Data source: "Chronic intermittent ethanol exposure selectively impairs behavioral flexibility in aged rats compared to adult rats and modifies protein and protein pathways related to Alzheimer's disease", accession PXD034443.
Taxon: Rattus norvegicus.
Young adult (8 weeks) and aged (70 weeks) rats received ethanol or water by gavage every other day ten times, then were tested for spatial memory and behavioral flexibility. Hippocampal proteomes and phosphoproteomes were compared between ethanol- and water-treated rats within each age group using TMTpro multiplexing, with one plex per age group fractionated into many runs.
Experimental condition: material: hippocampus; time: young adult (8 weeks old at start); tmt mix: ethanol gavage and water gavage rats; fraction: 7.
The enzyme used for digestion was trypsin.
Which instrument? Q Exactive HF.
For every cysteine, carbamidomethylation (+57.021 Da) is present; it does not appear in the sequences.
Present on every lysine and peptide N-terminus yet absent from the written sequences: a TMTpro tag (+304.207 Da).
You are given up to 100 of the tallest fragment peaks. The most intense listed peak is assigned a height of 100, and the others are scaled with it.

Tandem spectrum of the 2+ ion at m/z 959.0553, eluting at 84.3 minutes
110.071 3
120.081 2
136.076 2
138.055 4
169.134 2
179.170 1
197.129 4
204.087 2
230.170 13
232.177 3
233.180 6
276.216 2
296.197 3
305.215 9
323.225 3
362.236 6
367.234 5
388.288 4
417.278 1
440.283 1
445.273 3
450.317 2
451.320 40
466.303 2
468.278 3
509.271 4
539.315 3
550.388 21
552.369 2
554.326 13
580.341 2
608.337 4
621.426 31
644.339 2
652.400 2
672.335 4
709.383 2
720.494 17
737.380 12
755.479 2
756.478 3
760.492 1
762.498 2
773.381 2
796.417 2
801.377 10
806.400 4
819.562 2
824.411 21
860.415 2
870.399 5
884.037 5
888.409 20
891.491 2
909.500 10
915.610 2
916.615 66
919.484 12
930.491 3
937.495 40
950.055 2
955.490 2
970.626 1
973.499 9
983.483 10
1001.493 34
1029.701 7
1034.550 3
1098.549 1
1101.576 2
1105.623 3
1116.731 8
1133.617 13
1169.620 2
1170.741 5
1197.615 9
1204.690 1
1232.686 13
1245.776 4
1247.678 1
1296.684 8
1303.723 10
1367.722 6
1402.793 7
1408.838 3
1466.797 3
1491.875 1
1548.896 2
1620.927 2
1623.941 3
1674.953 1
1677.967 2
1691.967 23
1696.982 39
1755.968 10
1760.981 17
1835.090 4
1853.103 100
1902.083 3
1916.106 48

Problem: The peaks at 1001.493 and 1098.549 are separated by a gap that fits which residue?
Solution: gap=97.056; residue=proline (P); residue mass=97.053

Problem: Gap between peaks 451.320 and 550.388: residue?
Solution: A difference of 99.068 is observed; it matches valine (V), residue mass 99.068.

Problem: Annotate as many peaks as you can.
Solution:
916.615: y6
451.320: y1
937.495: b6-64
1001.493: b6
621.426: y3
550.388: y2
824.411: b5-64
888.409: b5
720.494: y4
1133.617: b8-64
1232.686: b9-64
737.380: b4-64
983.483: b6-18
1303.723: b10-64
801.377: b4
305.215: intact tag
973.499: a6
1197.615: b8
1296.684: b9
1116.731: y8
1029.701: y7
1402.793: b11-64
362.236: b1
1367.722: b10
367.234: int(PVVA)
870.399: b5-18
509.271: b2
608.337: b3-64
672.335: b3
1245.776: y9
1466.797: b11
445.273: b2-64
1034.550: b7-64
296.197: int(PVV)
1408.838: y10
819.562: y5
466.303: int(PVVAV)
1169.620: a8
136.076: imm(Y)
644.339: a3
950.055: prec-18^2
860.415: a5
773.381: a4
1098.549: b7
1491.875: y11-64

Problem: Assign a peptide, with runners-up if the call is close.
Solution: GM(ox)YESLPVVAVK
Confidence: very high